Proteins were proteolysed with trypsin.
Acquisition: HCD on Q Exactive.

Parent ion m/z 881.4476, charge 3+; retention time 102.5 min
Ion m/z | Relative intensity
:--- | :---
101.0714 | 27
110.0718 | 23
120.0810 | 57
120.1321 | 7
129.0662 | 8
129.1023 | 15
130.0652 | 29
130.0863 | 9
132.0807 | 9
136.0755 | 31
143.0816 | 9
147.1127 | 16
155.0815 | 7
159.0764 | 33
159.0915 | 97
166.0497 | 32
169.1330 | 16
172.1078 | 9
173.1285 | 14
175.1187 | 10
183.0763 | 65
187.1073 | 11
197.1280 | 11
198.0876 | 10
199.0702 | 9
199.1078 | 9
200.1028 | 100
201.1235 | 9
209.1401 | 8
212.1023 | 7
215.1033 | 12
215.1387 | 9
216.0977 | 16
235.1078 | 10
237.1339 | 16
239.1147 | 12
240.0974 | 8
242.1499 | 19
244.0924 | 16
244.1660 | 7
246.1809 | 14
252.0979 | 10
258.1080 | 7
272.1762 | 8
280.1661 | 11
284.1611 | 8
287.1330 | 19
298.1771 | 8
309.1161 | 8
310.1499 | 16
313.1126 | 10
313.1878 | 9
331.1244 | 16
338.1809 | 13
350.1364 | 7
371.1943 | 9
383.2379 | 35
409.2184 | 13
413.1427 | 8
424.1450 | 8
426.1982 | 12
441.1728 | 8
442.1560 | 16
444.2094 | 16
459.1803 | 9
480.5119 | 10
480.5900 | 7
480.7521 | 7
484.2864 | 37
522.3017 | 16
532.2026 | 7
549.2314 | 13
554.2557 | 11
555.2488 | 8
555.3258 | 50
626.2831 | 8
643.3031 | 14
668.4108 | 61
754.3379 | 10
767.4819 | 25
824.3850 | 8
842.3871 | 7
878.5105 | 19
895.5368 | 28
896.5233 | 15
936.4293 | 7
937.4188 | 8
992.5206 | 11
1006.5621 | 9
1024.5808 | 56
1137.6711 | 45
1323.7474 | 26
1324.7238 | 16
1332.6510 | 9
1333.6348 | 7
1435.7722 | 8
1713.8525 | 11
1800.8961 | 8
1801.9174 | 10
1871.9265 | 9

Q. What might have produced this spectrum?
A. AQSGN[Deamidated]ALQASFDQWLEQVLATHVK (95%)

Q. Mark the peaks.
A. 147.1127 (y1); 246.1809 (y2); 383.2379 (y3); 484.2864 (y4); 555.3258 (y5); 668.4108 (y6); 767.4819 (y7); 895.5368 (y8); 1024.5808 (y9); 1137.6711 (y10); 1323.7474 (y11); 1800.8961 (y15); 200.1028 (b2); 287.1330 (b3); 459.1803 (b5); 643.3031 (b7); 842.3871 (b9); 129.1023 (y1-18); 130.0863 (y1-17); 878.5105 (y8-17); 1006.5621 (y9-18); 183.0763 (b2-17); 441.1728 (b5-18); 442.1560 (b5-17); 626.2831 (b7-17); 754.3379 (b8-17); 824.3850 (b9-18); 172.1078 (a2); 159.0764 (int AS); 198.0876 (int QS-18); 209.1401 (int HV-28); 216.0977 (int QS); 235.1078 (int SF); 237.1339 (int HV); 239.1147 (int TH); 240.0974 (int EQ-18); 242.1499 (int LQ); 244.0924 (int DQ); 258.1080 (int EQ); 310.1499 (int ATH); 313.1878 (int ALQ); 331.1244 (int SGN[Deamidated]A); 338.1809 (int THV); 350.1364 (int SFD); 371.1943 (int LEQ); 409.2184 (int ATHV); 101.0714 (imm(Q)); 110.0718 (imm(H)); 120.0810 (imm(F)); 159.0915 (imm(W))

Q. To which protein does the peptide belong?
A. Aluminum tubes, isoform G (alt, Q960Y8), residues 727 to 750.